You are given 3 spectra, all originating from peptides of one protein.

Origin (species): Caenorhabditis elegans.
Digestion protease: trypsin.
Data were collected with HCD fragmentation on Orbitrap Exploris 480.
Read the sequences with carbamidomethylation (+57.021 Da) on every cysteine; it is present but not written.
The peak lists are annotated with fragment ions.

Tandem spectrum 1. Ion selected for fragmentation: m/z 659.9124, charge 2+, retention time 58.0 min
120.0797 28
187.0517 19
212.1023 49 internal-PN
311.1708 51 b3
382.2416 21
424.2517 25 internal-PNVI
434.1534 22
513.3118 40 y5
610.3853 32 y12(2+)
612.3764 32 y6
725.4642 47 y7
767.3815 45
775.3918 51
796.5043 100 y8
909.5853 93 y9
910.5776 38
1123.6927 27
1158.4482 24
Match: VPNVIALVGLPAR
Confidence in the match: confident, 99%

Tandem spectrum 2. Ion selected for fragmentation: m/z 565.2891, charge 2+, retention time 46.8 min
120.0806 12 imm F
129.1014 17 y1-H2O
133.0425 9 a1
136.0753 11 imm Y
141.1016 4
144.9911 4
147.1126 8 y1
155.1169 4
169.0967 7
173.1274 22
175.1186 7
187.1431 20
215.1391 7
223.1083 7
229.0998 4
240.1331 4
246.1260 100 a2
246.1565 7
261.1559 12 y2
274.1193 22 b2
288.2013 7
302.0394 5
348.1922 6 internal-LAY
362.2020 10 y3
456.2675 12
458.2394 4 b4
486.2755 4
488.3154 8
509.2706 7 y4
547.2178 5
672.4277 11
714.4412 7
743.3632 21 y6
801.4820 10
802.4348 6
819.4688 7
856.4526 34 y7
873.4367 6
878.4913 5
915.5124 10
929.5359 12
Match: CILAYFTNK
Confidence in the match: confident, 99%

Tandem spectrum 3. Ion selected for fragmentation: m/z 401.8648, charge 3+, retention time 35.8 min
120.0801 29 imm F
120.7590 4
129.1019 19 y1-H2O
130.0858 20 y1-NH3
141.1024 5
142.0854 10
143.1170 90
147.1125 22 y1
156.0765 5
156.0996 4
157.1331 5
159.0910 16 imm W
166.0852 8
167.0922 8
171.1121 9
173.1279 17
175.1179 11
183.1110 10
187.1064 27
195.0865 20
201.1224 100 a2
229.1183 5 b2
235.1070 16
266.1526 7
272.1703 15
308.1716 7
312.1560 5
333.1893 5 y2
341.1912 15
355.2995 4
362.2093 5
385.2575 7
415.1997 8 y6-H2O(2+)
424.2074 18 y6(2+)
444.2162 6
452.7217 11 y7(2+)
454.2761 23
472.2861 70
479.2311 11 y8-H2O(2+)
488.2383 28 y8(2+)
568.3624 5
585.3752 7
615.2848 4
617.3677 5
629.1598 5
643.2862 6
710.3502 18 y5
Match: DLAGHTEFWK
Confidence in the match: confident, 99%

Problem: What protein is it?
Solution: 6-phosphofructo-2-kinase domain-containing protein (pfkb-1.1, Q9N590).

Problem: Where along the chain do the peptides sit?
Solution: VPNVIALVGLPAR (28-40), DLAGHTEFWK (313-322), CILAYFTNK (397-405).

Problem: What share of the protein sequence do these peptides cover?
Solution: That is 32 of 450 residues, so 7%.